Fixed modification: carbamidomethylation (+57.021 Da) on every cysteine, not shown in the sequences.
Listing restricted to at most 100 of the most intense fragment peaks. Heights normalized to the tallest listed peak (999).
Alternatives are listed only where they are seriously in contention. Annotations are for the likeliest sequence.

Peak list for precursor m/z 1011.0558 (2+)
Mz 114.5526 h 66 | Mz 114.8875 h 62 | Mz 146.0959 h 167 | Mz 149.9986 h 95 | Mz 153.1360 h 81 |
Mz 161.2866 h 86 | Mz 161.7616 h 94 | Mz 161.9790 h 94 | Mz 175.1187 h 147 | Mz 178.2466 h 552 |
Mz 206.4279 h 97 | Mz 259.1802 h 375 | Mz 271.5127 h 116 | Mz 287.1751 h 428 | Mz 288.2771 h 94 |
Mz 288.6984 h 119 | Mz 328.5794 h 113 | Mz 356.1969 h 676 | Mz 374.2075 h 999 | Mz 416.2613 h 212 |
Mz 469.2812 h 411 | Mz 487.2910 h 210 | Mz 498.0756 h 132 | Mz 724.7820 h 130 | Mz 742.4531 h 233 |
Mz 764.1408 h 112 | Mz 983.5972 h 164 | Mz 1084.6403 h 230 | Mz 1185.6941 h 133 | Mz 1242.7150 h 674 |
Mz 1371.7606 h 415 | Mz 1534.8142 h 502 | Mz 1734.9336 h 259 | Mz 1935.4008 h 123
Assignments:
* 175.1187 = y_1+ +R
* 416.2613 = y_4+ +AAV
* 742.4531 = y_7+ +QVV
* 983.5972 = y_9+ +QL
* 1084.6403 = y_10+ +T
* 1185.6941 = y_11+ +T
* 1242.7150 = y_12+ +G
* 1371.7606 = y_13+ +E
* 1534.8142 = y_14+ +Y
* 1734.9336 = y_16+ +SI
* 287.1751 = b_2+ +[Delta:H(2)C(2)]-IF
* 374.2075 = b_3+ +S
* 487.2910 = b_4+ +I
* 356.1969 = b_3-H2O+
* 469.2812 = b_4-H2O+
* 259.1802 = a_2+
Candidate sequences:
1) [Delta:H(2)C(2)]-IFSIYEGTTQLQVVAAVR (85%)
Modifications: an acetaldehyde adduct on the N-terminus | Calculated monoisotopic mass: 2020.0993 Da | Mass error: -1.1 ppm | Matched intensity: 72% | Bonds covered: 11 of 17 | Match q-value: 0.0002

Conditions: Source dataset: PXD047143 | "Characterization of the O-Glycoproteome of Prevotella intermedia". The sample comes from Prevotella intermedia ATCC 25611 = DSM 20706. Sample conditions: strain: ATCC 25611. The protease here was trypsin. The mass spectrometer was Orbitrap Fusion Lumos.